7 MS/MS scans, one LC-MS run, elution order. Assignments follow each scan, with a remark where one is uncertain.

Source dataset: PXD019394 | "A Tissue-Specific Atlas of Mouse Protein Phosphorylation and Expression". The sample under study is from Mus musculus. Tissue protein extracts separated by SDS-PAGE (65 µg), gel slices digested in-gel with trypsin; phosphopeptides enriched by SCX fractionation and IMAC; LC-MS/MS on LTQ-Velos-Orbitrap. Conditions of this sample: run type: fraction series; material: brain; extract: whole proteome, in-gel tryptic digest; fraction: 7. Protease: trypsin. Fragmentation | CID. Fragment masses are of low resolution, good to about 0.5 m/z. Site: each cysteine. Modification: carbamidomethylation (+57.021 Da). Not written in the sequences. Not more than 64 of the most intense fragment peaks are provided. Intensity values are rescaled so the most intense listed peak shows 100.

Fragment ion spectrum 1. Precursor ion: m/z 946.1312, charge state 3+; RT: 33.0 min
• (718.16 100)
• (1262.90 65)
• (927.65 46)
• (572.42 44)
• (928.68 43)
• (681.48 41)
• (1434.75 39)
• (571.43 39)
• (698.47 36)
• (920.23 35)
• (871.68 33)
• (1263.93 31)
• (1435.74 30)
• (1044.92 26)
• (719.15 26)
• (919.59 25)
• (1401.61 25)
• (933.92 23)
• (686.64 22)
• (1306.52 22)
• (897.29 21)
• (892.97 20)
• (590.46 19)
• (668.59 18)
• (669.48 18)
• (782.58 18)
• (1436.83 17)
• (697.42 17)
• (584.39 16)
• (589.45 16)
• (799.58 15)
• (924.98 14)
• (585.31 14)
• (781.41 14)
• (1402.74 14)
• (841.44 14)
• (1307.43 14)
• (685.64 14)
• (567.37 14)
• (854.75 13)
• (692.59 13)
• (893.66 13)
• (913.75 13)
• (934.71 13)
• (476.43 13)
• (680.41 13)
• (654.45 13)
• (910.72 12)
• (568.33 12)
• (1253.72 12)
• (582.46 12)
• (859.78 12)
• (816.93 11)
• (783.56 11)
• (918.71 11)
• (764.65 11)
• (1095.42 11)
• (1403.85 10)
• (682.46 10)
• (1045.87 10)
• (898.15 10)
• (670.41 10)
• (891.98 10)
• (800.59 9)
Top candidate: SHSPTHTPTPETKPPTEDELHQ[Deamidated]QIK (prob. 45%); SHSPTHTPTPETKPPTEDELHQQ[Deamidated]IK (prob. 40%)
These differ only in where the modification sits.
Fragment ions (first sequence): y5 = 654.45 | y12²⁺ = 718.16 | y13²⁺ = 782.58 | y23³⁺ = 871.68 | b17²⁺ = 913.75 | y18²⁺ = 1044.92 | y19²⁺ = 1095.42 | y22²⁺ = 1262.90 | y23²⁺ = 1306.52 | b13 = 1401.61 | b13 13C = 1402.74

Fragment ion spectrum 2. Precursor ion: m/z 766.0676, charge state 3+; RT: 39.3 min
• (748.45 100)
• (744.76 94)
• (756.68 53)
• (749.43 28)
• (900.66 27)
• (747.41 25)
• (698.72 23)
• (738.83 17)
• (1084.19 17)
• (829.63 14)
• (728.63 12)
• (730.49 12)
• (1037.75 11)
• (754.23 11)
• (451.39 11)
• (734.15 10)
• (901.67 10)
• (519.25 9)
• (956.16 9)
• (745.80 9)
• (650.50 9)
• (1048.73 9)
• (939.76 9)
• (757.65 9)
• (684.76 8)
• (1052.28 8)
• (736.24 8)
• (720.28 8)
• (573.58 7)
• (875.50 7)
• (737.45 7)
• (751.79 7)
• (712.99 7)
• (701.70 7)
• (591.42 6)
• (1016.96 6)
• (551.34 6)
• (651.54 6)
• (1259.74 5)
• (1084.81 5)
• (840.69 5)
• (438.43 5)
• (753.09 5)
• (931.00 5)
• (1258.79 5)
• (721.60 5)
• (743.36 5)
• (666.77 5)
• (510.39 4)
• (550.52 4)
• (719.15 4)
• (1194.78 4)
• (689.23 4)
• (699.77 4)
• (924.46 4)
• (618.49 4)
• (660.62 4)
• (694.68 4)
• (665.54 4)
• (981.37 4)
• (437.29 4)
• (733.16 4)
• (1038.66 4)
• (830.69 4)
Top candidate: KAAM[Oxidation]EALQSQALHATSQQPLR isolated at M+1 (prob. 90%)
PTMs: oxidation on M4
Theoretical neutral mass: 2294.1801 Da
Bond coverage: 11 of 20
Fragment ions: b11²⁺ = 573.58 | b6 = 618.49 | b13²⁺ = 698.72 | y13²⁺ = 719.15 | y6 = 728.63 | b14²⁺ = 734.15 | y7 = 829.63 | y7 13C = 830.69 | y8 = 900.66 | y8 13C = 901.67 | y17²⁺ = 939.76 | b18²⁺ = 956.16 | y9 = 1037.75 | y9 13C = 1038.66 | y19²⁺ = 1048.73 | y20²⁺ = 1084.19 | b12 = 1258.79

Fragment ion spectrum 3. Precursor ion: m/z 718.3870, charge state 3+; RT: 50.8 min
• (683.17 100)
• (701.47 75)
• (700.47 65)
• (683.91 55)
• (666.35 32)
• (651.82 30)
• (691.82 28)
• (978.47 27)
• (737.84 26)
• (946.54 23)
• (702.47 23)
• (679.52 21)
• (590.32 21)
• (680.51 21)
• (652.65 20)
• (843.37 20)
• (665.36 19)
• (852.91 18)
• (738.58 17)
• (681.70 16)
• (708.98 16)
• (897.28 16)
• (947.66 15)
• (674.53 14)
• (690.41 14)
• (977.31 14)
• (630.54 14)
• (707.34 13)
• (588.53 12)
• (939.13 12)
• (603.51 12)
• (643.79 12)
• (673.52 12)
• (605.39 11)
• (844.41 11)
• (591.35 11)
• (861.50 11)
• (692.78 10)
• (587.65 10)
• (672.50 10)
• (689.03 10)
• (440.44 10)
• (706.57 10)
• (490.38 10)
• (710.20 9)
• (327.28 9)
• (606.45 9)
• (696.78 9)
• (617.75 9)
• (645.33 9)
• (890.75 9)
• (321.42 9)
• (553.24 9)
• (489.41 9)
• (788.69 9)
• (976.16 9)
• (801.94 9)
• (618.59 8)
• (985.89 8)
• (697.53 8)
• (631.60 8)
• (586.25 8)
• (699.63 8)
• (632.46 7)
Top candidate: NFVAPHLAQPVGN[Deamidated]QPLPPGAK (prob. 50%); NFVAPHLAQPVGNQ[Deamidated]PLPPGAK (prob. 25%); NFVAPHLAQ[Deamidated]PVGNQPLPPGAK (prob. 20%)
These differ only in where the modification sits.
Fragment ions (first sequence): y10²⁺ = 490.38 | b6 = 666.35 | y7 = 679.52 | b14²⁺ = 737.84 | y17²⁺ = 861.50 | y18²⁺ = 897.28 | y19²⁺ = 946.54 | b9 = 978.47

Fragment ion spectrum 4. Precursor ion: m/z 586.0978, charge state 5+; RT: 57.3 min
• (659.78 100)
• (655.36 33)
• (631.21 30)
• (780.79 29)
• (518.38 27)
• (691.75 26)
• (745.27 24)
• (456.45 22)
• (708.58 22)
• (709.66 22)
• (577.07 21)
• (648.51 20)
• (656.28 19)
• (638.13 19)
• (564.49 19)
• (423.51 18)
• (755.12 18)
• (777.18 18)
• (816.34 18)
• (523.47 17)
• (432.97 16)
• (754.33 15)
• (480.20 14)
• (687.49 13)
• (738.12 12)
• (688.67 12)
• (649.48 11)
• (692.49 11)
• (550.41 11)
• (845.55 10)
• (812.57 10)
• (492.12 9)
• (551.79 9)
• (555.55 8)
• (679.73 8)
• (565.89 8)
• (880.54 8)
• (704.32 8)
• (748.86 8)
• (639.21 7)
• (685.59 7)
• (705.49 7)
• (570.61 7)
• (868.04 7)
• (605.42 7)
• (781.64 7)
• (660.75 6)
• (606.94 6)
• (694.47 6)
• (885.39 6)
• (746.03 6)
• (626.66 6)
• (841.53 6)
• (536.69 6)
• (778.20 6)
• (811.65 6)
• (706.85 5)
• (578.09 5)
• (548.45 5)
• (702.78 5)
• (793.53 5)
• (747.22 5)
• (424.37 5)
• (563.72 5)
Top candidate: YKNPYHNQIHAADVTQTVHCFLLR isolated at M+1 (prob. 60%); YKNPYHNQIHAADVTQ[Deamidated]TVHCFLLR (prob. 10%)
A deamidated peptide is hard to tell from a heavier isotope of the unmodified one.
Fragment ions (first sequence): b8²⁺ or y8²⁺ = 523.47 | y4 = 548.45 | y5 or y18³⁺ = 708.58 | b13²⁺ = 777.18 | y6 = 845.55

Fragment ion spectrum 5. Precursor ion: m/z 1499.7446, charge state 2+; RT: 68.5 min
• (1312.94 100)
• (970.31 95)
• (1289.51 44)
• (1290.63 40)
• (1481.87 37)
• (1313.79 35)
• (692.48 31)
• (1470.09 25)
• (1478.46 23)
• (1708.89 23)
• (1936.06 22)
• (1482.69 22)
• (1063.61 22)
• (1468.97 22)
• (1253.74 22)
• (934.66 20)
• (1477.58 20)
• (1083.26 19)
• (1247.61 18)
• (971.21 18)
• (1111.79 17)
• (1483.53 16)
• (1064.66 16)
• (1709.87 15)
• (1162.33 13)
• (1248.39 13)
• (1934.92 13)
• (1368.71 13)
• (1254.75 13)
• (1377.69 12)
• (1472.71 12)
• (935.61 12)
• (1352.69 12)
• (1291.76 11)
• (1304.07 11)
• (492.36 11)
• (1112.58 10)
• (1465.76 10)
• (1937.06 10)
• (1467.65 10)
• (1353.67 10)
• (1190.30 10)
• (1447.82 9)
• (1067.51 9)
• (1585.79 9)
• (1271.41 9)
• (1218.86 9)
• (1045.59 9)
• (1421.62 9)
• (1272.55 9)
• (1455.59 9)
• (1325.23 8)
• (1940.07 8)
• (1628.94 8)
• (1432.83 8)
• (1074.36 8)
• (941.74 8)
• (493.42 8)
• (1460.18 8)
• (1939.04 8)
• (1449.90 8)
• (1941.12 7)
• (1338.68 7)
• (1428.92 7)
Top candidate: MLEMGITGPEGHVLSRPEELEAEAVFR isolated at M+1 (prob. 99%)
PTMs: none
Theoretical neutral mass: 2996.4736 Da
Bond coverage: 16 of 26
Fragment ions: y4 = 492.36 | y6 = 692.48 | y8 = 934.66 | y8 13C = 935.61 | y16²⁺ = 941.74 | y17²⁺ = 970.31 | y9-H2O = 1045.59 | y9 = 1063.61 | y9 13C = 1064.66 | y19²⁺ = 1083.26 | y20²⁺ = 1111.79 | y21²⁺ = 1162.33 | y22²⁺ = 1218.86 | b12 = 1253.74 | b12 13C = 1254.75 | y11 or b24²⁺ = 1289.51 | y24²⁺ = 1312.94 | b25²⁺ = 1338.68 | b13 = 1352.69 | b13 13C = 1353.67 | y12-NH3 = 1428.92 | b14-H2O = 1447.82 | b14 = 1465.76 | y14-NH3 = 1628.94 | b16 = 1708.89 | b16 13C = 1709.87 | b18 = 1934.92 | y17 = 1939.04 | y17 13C = 1940.07

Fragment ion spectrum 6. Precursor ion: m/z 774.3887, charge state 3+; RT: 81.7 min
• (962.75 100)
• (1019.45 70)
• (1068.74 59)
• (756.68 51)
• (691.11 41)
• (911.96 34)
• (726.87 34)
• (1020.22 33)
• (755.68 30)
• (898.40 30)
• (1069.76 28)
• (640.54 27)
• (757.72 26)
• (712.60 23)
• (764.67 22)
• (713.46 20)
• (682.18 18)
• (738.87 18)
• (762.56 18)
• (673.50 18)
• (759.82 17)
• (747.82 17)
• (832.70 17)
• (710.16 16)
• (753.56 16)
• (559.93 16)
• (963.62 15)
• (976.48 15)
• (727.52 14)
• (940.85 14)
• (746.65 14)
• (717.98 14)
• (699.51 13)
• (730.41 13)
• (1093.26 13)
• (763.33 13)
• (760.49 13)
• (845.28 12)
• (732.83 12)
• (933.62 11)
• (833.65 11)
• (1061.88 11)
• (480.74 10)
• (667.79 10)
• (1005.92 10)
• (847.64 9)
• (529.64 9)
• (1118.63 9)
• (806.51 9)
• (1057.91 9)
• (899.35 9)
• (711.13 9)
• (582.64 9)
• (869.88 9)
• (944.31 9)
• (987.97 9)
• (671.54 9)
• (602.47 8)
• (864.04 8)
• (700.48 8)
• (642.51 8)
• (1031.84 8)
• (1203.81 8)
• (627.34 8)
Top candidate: ALVIEMVLATDMSCHFQQVK isolated at M+1 (prob. 40%); ALVIEMVLATDMSCHFQ[Deamidated]QVK (prob. 30%); ALVIEMVLATDMSCHFQQ[Deamidated]VK (prob. 30%)
A deamidated peptide is hard to tell from a heavier isotope of the unmodified one.
Fragment ions (first sequence): y10²⁺ = 640.54 | y11²⁺ = 691.11 | b7 = 756.68 | b7 13C = 757.72 | y14²⁺ = 832.70 | y16²⁺ = 962.75 | y17²⁺ = 1019.45 | y18²⁺ = 1068.74

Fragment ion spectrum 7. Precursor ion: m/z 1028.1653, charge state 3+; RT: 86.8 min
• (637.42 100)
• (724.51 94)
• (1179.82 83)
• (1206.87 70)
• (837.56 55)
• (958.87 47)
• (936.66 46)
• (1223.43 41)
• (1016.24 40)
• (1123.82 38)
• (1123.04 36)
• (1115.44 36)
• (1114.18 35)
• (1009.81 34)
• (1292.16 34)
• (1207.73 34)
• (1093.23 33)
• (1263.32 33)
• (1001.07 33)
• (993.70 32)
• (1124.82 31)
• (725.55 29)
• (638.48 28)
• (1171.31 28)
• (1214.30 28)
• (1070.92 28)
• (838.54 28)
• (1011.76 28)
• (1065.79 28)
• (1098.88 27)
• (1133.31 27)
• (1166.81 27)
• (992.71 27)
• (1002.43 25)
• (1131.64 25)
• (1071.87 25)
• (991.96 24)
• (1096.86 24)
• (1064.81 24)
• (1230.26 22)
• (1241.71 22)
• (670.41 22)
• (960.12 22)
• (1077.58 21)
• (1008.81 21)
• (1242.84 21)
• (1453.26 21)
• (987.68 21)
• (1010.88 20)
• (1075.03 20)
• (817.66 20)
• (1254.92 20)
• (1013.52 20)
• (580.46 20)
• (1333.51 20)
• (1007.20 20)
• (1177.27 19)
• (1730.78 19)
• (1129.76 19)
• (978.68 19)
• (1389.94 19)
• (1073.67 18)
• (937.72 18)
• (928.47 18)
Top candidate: NNQSIIFENNQADLENATEVLSGYLER isolated at M+1 (prob. 65%); NNQSIIFENNQADLEN[Deamidated]ATEVLSGYLER (prob. 10%)
Fragment ions (first sequence): y4 = 580.46 | y5 = 637.42 | y5 13C = 638.48 | b6 = 670.41 | y6 = 724.51 | y6 13C = 725.55 | b7 = 817.66 | y7 = 837.56 | y7 13C = 838.54 | b8-H2O = 928.47 | y8 = 936.66 | y8 13C = 937.72 | b17²⁺ = 958.87 | y18²⁺ = 1011.76 | b19-H2O²⁺ = 1064.81 | y9 = 1065.79 | b19²⁺ = 1073.67 | b20-H2O²⁺ = 1114.18 | b20²⁺ = 1123.04 | y20²⁺ = 1133.31 | y10 = 1166.81 | b21²⁺ = 1179.82 | y21²⁺ = 1206.87 | b22-H2O²⁺ = 1214.30 | b22²⁺ = 1223.43 | y22²⁺ = 1263.32 | b24²⁺ = 1333.51 | b25²⁺ = 1389.94 | b15 = 1730.78